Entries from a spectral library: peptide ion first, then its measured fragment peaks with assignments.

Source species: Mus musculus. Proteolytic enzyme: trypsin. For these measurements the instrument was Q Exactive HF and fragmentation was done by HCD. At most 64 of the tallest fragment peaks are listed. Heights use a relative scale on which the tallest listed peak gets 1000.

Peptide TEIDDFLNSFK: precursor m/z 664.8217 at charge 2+
101.07 → 113
102.06 → 116 (Imm-E)
104.05 → 73
110.07 → 144
120.08 → 321 (Imm-F)
129.10 → 213 (y1-H2O)
130.09 → 129 (y1-NH3)
136.08 → 235
140.07 → 104
143.12 → 45
147.11 → 226 (y1)
157.13 → 38
159.08 → 49
159.09 → 49
168.07 → 117
170.05 → 34
173.13 → 60
183.11 → 41
185.09 → 115
185.16 → 37
187.07 → 34
187.14 → 33
197.13 → 38
200.10 → 42
201.09 → 39
201.12 → 164 (ID-CO internal)
202.08 → 41 (NS internal)
203.10 → 939 (a2)
213.09 → 57 (b2-H2O)
215.14 → 61
229.12 → 124 (ID internal)
231.10 → 1000 (b2)
234.14 → 35
235.11 → 35 (SF internal)
244.17 → 39
261.16 → 36 (FL internal)
262.14 → 35
294.18 → 82 (y2)
301.31 → 145
301.35 → 78
344.14 → 41 (IDD internal)
378.13 → 47 (DDF internal)
381.21 → 136 (y3)
463.22 → 37
478.23 → 32 (y4-NH3)
491.21 → 77 (IDDF internal)
495.26 → 199 (y4)
608.34 → 145 (y5)
638.35 → 38
655.83 → 40
673.32 → 33
701.69 → 56
755.41 → 179 (y6)
767.39 → 57
805.40 → 51
861.94 → 33
866.45 → 41
870.43 → 201 (y7)
968.43 → 52 (y8-NH3)
985.46 → 513 (y8)
997.50 → 82
1000.54 → 87
1081.52 → 51 (y9-NH3)
1098.55 → 529 (y9)
Confidence: high

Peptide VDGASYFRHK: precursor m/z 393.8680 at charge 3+
101.07 → 110
101.63 → 66
104.05 → 641
104.06 → 75
110.07 → 278 (Imm-H)
120.08 → 221 (Imm-F)
129.10 → 715 (y1-H2O)
130.09 → 339 (y1-NH3)
136.08 → 215 (Imm-Y)
147.11 → 565 (y1)
153.14 → 135
169.10 → 151
173.06 → 198
181.13 → 96
187.11 → 125 (a2)
209.13 → 88
213.09 → 200
215.10 → 101 (b2)
216.10 → 79 (GAS internal)
217.22 → 1000
219.15 → 118
223.11 → 95
226.12 → 97
244.09 → 107 (DGA internal)
244.13 → 53 (a3)
252.11 → 285
261.16 → 133
272.64 → 287
284.12 → 103
301.31 → 272
309.13 → 286
332.19 → 227
361.15 → 54
376.21 → 64
380.20 → 140
391.17 → 105
398.17 → 83 (SYF internal)
404.84 → 77
408.20 → 614
410.22 → 116 (y6-H2O 2+)
416.18 → 65
419.22 → 172 (y6 2+)
447.22 → 181
467.24 → 75
479.27 → 76
483.25 → 158 (y8 2+)
483.74 → 86
490.24 → 89
507.27 → 634
523.25 → 80
531.76 → 111 (y9-H2O 2+)
540.76 → 158 (y9 2+)
544.27 → 702
578.32 → 170
587.34 → 128 (y4)
622.32 → 74
669.91 → 69
689.38 → 184
750.40 → 182 (y5)
837.43 → 245 (y6)
838.42 → 74
952.45 → 68
Confidence: high